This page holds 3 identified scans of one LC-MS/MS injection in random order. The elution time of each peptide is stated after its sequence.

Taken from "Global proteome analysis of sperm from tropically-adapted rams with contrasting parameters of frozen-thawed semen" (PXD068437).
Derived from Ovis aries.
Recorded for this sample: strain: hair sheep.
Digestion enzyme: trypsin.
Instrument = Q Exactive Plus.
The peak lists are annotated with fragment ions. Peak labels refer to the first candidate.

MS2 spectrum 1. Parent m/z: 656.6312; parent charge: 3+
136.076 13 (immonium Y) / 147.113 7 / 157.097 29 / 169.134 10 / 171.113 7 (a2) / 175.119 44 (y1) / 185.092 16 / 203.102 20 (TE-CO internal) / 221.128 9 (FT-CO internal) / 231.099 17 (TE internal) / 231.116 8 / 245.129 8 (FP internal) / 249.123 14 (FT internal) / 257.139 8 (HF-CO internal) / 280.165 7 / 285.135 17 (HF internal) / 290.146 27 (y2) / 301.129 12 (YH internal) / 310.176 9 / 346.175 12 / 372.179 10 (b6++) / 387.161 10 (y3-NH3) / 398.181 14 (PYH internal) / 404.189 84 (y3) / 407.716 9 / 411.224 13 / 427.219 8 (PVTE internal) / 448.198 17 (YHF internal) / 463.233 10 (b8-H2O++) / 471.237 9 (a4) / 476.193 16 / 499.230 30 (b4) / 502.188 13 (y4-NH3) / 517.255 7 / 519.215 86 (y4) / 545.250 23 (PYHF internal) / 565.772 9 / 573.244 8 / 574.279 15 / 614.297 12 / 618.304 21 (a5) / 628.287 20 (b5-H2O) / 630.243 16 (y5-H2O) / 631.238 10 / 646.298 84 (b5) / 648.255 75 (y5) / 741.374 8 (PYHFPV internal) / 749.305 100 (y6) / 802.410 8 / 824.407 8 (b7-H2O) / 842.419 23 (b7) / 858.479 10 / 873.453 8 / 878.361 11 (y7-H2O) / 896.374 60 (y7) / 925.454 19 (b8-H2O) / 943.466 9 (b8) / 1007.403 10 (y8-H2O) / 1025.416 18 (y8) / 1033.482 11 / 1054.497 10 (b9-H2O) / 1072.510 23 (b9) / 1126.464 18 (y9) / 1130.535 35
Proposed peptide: TPYHFPVTEFTEN(+0.98)NDR, probability 0.95; TPYHFPVTEFTENN(+0.98)DR, probability 0.05
The peaks do not settle the modification site.
tR = 51.9 min

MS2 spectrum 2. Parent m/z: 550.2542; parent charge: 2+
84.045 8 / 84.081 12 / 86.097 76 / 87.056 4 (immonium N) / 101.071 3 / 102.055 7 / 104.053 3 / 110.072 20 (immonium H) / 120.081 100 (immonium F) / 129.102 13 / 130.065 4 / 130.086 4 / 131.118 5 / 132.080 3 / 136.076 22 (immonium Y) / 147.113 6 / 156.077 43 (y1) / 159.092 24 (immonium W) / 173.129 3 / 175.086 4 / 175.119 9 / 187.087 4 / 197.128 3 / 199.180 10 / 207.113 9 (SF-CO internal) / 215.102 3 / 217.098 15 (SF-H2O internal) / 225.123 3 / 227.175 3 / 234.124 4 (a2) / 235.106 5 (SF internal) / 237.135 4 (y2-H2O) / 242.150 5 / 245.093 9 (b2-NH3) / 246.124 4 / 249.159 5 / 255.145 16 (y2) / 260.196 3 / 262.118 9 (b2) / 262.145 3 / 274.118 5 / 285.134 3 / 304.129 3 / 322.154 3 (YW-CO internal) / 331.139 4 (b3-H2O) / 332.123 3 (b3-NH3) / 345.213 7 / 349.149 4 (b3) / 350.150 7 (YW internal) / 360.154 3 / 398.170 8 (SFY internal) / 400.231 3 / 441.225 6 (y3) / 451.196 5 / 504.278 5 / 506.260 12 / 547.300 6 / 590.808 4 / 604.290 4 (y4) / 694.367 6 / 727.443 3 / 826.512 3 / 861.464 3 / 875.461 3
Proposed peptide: FNSFYWVH, probability 0.99
tR = 57.2 min

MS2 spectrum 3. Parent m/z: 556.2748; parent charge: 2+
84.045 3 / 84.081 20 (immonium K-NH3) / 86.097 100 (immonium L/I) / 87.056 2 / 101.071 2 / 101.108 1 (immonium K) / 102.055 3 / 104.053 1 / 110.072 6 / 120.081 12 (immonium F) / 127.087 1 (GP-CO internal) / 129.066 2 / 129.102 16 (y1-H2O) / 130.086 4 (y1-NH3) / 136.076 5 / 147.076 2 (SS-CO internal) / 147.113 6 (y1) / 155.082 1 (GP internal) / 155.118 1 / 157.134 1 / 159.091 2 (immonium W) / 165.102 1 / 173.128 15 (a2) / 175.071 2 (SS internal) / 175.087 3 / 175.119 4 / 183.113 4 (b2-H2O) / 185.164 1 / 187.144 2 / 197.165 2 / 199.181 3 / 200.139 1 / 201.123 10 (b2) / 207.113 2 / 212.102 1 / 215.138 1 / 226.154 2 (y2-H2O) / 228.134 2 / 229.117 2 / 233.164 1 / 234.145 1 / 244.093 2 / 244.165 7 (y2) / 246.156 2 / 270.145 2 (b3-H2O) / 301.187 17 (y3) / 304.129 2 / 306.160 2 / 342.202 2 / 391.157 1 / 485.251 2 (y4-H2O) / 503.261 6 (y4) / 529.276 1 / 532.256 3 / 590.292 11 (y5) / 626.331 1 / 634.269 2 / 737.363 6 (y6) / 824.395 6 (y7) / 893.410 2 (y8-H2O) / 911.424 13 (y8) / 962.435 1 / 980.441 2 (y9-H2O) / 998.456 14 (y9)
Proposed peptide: ISSSFSW(+15.99)GPK, probability 0.90
tR = 35.3 min